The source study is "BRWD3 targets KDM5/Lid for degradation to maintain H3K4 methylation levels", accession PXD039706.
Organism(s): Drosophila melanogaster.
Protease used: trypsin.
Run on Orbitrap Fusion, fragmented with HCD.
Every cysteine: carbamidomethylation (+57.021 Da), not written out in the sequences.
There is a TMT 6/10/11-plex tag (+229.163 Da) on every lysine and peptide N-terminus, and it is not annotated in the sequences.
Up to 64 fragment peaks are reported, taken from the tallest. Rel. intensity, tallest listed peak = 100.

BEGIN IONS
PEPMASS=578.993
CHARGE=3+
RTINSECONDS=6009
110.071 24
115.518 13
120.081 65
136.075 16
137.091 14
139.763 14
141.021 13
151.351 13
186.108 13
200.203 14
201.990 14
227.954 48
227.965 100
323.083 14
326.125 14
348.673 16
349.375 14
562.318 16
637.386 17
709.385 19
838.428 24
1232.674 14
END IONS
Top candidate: FNAFELFNFK
Conf.: 0.90
PTMs: only the fixed ones; Elemental formula: C80[13C]8H125N15[15N]2O19; Cleavages seen: 4 of 9; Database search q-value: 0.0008; Species: Drosophila melanogaster; Order not fixed by the main ion series: F1-A3, L6-F7, N8-K10
Peak assignments: F immonium 120.08, b5 838.43, b4 709.39, y3 637.39, b3 562.32